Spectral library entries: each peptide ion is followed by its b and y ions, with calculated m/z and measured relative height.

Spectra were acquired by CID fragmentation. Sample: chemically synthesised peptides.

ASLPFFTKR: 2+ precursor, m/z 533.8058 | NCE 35
159.076 1 b2
175.119 2 y1
272.160 1 b3
276.169 1 y4^2
303.214 1 y2
349.703 2 y5^2
369.213 1 b4
398.229 100 y6^2
404.262 5 y3
446.750 1 b8^2
454.771 32 y7^2
498.287 6 y8^2
516.282 4 b5
551.330 14 y4
663.350 1 b6
698.398 10 y5
764.398 1 b7
795.451 61 y6
892.493 1 b8
908.535 2 y7
995.567 1 y8

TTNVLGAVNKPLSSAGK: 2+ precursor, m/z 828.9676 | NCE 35
275.171 2 y3
317.146 5 b3
362.203 5 y4
394.237 1 y8^2
416.214 14 b4
449.235 7 y5
451.259 1 y9^2
500.793 1 y10^2
529.298 8 b5
536.311 1 y11^2
548.311 1 b11^2
562.320 2 y6
564.822 4 y12^2
586.320 3 b6
621.364 18 y13^2
648.370 3 b13^2
657.357 10 b7
659.372 51 y7
670.898 9 y14^2
727.920 23 y15^2
756.425 10 b8
778.444 3 y16^2
787.467 18 y8
870.468 2 b9
901.510 48 y9
998.563 3 b10
1000.579 43 y10
1071.616 22 y11
1095.616 2 b11
1128.637 100 y12
1208.700 4 b12
1241.721 48 y13
1295.732 3 b13
1340.790 2 y14
1382.764 3 b14
1453.801 6 b15
1454.833 4 y15
1510.822 2 b16

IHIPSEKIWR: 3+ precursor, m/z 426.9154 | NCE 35
126.079 2 b2^2
175.119 1 y1
181.103 1 y2^2
237.645 2 y3^2
251.150 38 b2
274.663 1 b5^2
301.692 3 y4^2
339.184 1 b6^2
361.198 8 y2
364.234 17 b3
366.214 1 y5^2
403.232 1 b7^2
458.256 33 y7^2
474.282 13 y3
514.798 100 y8^2
548.319 1 b5
552.814 1 b9^2
583.327 14 y9^2
602.377 3 y4
677.362 5 b6
731.420 1 y5
805.457 1 b7
818.452 2 y6
915.505 4 y7

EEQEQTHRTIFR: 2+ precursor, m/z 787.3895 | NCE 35
322.187 6 y2
387.151 2 b3
435.271 6 y3
441.683 3 b7^2
465.767 3 y7^2
516.194 6 b4
529.796 51 y8^2
536.319 27 y4
594.318 1 y9^2
626.799 11 b10^2
644.252 2 b5
658.347 97 y10^2
692.420 5 y5
700.334 16 b11^2
722.868 100 y11^2
745.300 10 b6
829.479 6 y6
882.359 9 b7
930.527 6 y7
1038.460 12 b8
1058.585 2 y8
1139.508 7 b9
1187.628 1 y9
1252.592 5 b10
1399.660 35 b11

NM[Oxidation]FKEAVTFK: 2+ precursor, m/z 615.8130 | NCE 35
262.086 31 b2
283.171 1 y5^2
294.181 25 y2
333.649 1 b5^2
369.168 1 b6^2
395.229 57 y3
409.154 18 b3
411.740 3 y7^2
418.702 1 b7^2
469.226 5 b8^2
485.274 22 y8^2
494.297 17 y4
537.249 6 b4
542.760 5 b9^2
558.792 56 y9^2
565.334 37 y5
666.292 12 b5
694.377 71 y6
737.329 10 b6
822.472 51 y7
836.397 28 b7
937.445 19 b8
969.540 100 y8
1084.513 19 b9
1116.576 1 y9

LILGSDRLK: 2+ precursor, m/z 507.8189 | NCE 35
147.113 1 y1
227.175 33 b2
260.197 1 y2
309.682 1 y5^2
338.193 3 y6^2
340.259 5 b3
378.224 1 b7^2
394.735 100 y7^2
397.281 1 b4
416.298 18 y3
434.766 1 b8^2
451.277 18 y8^2
484.313 2 b5
531.325 4 y4
599.340 7 b6
618.357 9 y5
675.378 52 y6
755.441 2 b7
788.462 83 y7
868.525 6 b8
901.547 1 y8

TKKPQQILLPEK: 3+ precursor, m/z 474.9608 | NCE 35
147.113 5 y1
228.152 1 b4^2
230.150 12 b2
243.650 1 y4^2
276.155 2 y2
292.182 2 b5^2
356.211 6 b6^2
356.734 6 y6^2
358.245 4 b3
373.208 30 y3
412.753 18 b7^2
420.763 1 y7^2
455.298 5 b4
469.295 41 b8^2
486.292 17 y4
525.837 13 b9^2
533.319 9 y9^2
574.364 3 b10^2
583.356 5 b5
597.366 100 y10^2
599.376 47 y5
638.885 29 b11^2
661.414 16 y11^2
711.415 4 b6
712.460 20 y6
824.499 3 b7
840.519 4 y7
937.583 2 b8
968.578 1 y8
1050.667 5 b9
1065.630 2 y9
1193.725 1 y10